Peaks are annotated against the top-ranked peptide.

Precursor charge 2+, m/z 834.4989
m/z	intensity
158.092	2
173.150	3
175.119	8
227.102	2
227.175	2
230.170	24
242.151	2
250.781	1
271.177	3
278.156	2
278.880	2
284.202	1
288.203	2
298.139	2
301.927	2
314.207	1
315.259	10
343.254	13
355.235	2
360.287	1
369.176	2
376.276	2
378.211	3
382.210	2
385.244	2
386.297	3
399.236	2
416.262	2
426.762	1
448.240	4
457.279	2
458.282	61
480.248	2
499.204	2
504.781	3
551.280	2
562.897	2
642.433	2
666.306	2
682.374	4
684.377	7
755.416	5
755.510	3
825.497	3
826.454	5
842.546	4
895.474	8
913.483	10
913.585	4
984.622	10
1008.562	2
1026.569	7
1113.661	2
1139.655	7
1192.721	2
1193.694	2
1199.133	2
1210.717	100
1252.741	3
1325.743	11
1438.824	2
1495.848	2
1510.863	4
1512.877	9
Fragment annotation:
158.092 y1-17
175.119 y1
227.102 internal-PE
227.175 internal-LL
230.170 intact tag
242.151 internal-LQ
271.177 y2-17
288.203 y2
298.139 internal-PEA
314.207 internal-SLL
315.259 a1
343.254 b1
355.235 internal-LLQ
369.176 internal-PEAA
385.244 internal-ASLL
399.236 y3-17
416.262 y3
458.282 b2
642.433 y5
684.377 b4
755.416 b5
755.510 y6
825.497 prec-18(2+)
826.454 b6
842.546 y7
895.474 b7-18
913.483 b7
913.585 y8
984.622 y9
1008.562 b8-18
1026.569 b8
1113.661 y10
1139.655 b9
1193.694 y11-17
1210.717 y11
1252.741 b10
1325.743 y12
Sequences that fit:
1. (tmt)-LDPEAASLLLQLR | firm, 99%
Chemical formula: C72[13C]4H131N18[15N]O22; Calculated mass: 1666.9821 Da; Precursor mass error: +0.7 ppm; Explained intensity: 84%; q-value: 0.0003; Protein match: 3'-5' RNA helicase YTHDC2 (YTHDC2, A0A8C0SAP7)

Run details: This one is from Canis lupus familiaris. Recorded for this sample: strain: MDCK-II. Protein cleavage by trypsin. Source instrument: Orbitrap Fusion Lumos.